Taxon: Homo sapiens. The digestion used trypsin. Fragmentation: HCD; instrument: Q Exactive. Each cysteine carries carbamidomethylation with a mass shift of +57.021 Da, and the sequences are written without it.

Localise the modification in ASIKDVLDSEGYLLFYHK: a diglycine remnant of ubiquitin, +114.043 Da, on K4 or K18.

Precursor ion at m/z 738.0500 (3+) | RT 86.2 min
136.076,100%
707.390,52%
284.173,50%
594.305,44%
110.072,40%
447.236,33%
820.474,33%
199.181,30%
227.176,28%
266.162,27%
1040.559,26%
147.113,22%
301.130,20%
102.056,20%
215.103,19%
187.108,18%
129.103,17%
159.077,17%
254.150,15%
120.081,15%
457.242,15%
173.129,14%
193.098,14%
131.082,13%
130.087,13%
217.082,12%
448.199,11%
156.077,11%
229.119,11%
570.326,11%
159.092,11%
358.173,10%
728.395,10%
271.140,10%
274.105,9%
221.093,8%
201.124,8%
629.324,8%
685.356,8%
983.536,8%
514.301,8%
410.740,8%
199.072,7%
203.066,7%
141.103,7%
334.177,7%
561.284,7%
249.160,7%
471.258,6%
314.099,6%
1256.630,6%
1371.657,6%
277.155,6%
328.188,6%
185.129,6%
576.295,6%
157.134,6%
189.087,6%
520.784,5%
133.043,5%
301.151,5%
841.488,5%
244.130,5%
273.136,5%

Take y2 at 284.173, y4 at 594.305 and y5 at 707.390: this evidence fits K4 and not K18. The peptide is ASIK[+114.0429]DVLDSEGYLLFYHK, with the modification on K4.

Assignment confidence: 99%
Annotated peaks: immonium E at 102.056 | immonium H at 110.072 | immonium F at 120.081 | y1-H2O at 129.103 | y1-NH3 at 130.087 | a2 at 131.082 | immonium Y at 136.076 | y1 at 147.113 | b2 at 159.077 | int. SI-CO at 173.129 | int. DV-CO at 187.108 | int. SE-CO at 189.087 | int. GY-CO at 193.098 | int. SE-H2O at 199.072 | int. LL-CO at 199.181 | int. SI at 201.124 | int. DS at 203.066 | int. DV at 215.103 | int. SE at 217.082 | int. GY at 221.093 | int. LL at 227.176 | int. LD at 229.119 | int. YL-CO at 249.160 | b3-H2O at 254.150 | y2-H2O at 266.162 | int. YH-CO at 273.136 | int. SEG at 274.105 | int. YL at 277.155 | y2 at 284.173 | int. YH at 301.130 | int. DVL at 328.188 | int. GYL at 334.177 | int. K[+114.0429]D at 358.173 | y6++ at 410.740 | y3 at 447.236 | int. FYH at 448.199 | int. K[+114.0429]DV at 457.242 | int. IK[+114.0429]D at 471.258 | b4 at 514.301 | y8++ at 520.784 | int. LFYH at 561.284 | int. IK[+114.0429]DV at 570.326 | y9-H2O++ at 576.295 | y4 at 594.305 | b5 at 629.324 | y16+++ at 685.356 | y5 at 707.390 | b6 at 728.395 | y6 at 820.474 | y7 at 983.536 | y8 at 1040.559 | y10 at 1256.630 | y11 at 1371.657